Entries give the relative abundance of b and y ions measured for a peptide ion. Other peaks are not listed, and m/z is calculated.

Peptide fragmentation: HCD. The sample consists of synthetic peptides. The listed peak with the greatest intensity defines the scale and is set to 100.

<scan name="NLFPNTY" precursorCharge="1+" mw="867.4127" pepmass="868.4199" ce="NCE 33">
<masses>182.081 228.134 283.129 375.203 397.172 472.255 586.298 687.346</masses>
<heights>7.00 18.01 38.99 8.00 11.00 100.00 36.01 21.00</heights>
<label>"y1" "b2" "y2" "b3" "y3" "b4" "b5" "b6"</label>
</scan>

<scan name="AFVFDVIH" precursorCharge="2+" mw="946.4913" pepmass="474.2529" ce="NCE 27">
<masses>156.077 219.113 269.161 318.181 365.200 368.229 438.734 465.250 483.256 630.325 729.393 876.461</masses>
<heights>75.98 85.01 22.00 17.00 10.00 10.00 3.00 2.00 27.00 100.00 89.99 4.00</heights>
<label>"y1" "b2" "y2" "b3" "y6^2" "y3" "y7^2" "b4" "y4" "y5" "y6" "y7"</label>
</scan>

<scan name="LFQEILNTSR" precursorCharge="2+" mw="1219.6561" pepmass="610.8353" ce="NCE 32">
<masses>175.119 261.160 262.151 295.666 352.208 363.199 389.218 477.242 480.759 518.261 554.293 590.326 631.345 703.410 832.452 959.520 960.511 1107.579</masses>
<heights>8.00 26.00 9.00 1.00 1.00 15.00 16.00 52.98 4.00 18.99 3.00 89.01 3.00 68.02 98.00 1.00 100.00 12.00</heights>
<label>"y1" "b2" "y2" "y5^2" "y6^2" "y3" "b3" "y4" "y8^2" "b4" "y9^2" "y5" "b5" "y6" "y7" "b8" "y8" "y9"</label>
</scan>

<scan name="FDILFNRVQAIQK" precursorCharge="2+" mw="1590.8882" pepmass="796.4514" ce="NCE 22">
<masses>147.113 275.171 376.187 388.255 459.293 489.271 587.351 602.827 659.369 665.404 723.399 906.483 956.564 1005.552 1103.632 1133.610 1204.647 1317.731 1445.790</masses>
<heights>9.00 27.00 7.00 7.00 15.00 6.00 7.00 11.00 3.00 100.00 14.00 2.00 3.00 7.00 7.00 11.00 12.00 33.01 10.00</heights>
<label>"y1" "y2" "b3" "y3" "y4" "b4" "y5" "b10^2" "b11^2" "y11^2" "b12^2" "b7" "y8" "b8" "y9" "b9" "b10" "b11" "b12"</label>
</scan>

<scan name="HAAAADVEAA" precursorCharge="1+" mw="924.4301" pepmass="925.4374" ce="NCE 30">
<masses>209.103 280.140 351.178 422.215 537.242 636.310 765.353 836.390</masses>
<heights>73.00 48.00 54.00 41.99 100.00 60.01 64.01 37.99</heights>
<label>"b2" "b3" "b4" "b5" "b6" "b7" "b8" "b9"</label>
</scan>

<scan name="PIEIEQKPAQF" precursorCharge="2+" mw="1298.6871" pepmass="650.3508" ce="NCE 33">
<masses>166.086 211.144 294.145 340.187 365.182 453.271 462.235 582.313 590.330 710.372 718.388 847.431 960.515 1089.557</masses>
<heights>49.00 75.98 16.00 100.00 9.00 16.00 54.98 22.00 29.00 11.00 10.00 20.00 31.01 38.99</heights>
<label>"y1" "b2" "y2" "b3" "y3" "b4" "y4" "b5" "y5" "b6" "y6" "y7" "y8" "y9"</label>
</scan>